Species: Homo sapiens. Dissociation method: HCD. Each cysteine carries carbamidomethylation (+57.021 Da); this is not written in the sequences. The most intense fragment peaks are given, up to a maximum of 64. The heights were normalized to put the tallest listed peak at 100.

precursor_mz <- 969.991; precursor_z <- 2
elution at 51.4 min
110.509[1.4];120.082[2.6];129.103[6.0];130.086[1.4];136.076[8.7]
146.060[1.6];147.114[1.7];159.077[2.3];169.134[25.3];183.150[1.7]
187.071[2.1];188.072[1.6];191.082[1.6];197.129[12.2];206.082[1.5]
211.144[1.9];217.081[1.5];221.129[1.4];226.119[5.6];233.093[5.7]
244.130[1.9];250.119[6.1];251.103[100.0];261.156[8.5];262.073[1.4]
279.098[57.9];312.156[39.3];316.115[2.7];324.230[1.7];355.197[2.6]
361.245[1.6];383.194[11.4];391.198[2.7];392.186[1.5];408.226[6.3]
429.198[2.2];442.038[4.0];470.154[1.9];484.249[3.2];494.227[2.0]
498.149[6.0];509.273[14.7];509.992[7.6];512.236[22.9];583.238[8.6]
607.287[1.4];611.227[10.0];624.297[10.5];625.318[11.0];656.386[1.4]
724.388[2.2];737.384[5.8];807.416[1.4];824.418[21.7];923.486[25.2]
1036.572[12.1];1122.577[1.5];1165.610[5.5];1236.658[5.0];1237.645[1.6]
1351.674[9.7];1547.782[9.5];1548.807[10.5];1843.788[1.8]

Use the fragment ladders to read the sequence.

In neutral form, the 2+ precursor at m/z 969.991 has a mass of 1937.967 Da.

For the y series, read from the C-terminus and start from water plus a proton (19.018):
y1 147.114: +128.096 = K
y2 261.156: +114.042 = N
y3 408.226: +147.070 = F
y4 509.273: +101.047 = T
y5 624.297: +115.024 = D
y6 737.384: +113.087 = L/I
y7 824.418: +87.034 = S
y8 923.486: +99.068 = V
y9 1036.572: +113.086 = L/I
y10 1165.610: +129.038 = E
y11 1236.658: +71.048 = A
y12 1351.674: +115.016 = D
y14 1547.782: +196.108 = tentatively P + V, order unknown
Beyond the last y ion, up to the whole peptide (MH+): 391.19 = residues left unassigned

From the N-terminus, the b series, with one proton (1.007) as its origin:
b2 279.098: +278.091 = tentatively D + Y, or F + M, or M + M(+15.99), order unknown
b3 392.186: +113.088 = L/I

These singly charged ions give only part of the sequence: <278.091>L<196.108>DAELVSLDTFNK. L stands for leucine or isoleucine, which have the same mass.

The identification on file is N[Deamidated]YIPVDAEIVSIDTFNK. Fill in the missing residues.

- N[Deamidated]Y: calculated 278.090, observed 278.091
- PV: calculated 196.121, observed 196.108
The peptide's calculated mass is 1937.962 Da.

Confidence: 0.99
Fragment assignments: 147.114 y1, 261.156 y2, 408.226 y3, 509.273 y4, 624.297 y5, 737.384 y6, 824.418 y7, 923.486 y8, 1036.572 y9, 1165.610 y10, 1236.658 y11, 1351.674 y12, 1547.782 y14, 279.098 b2, 392.186 b3, 129.103 y1-H2O, 130.086 y1-NH3, 244.130 y2-NH3, 391.198 y3-NH3, 262.073 b2-NH3, 251.103 a2, 159.077 internal DA-CO, 169.134 internal PV-CO, 183.150 internal IP-CO, 187.071 internal DA, 197.129 internal PV, 211.144 internal IP, 217.081 internal DT, 312.156 internal PVD, 316.115 internal DAE, 383.194 internal PVDA, 429.198 internal DAEI, 512.236 internal PVDAE, 625.318 internal PVDAEI, 120.082 Imm-F, 136.076 Imm-Y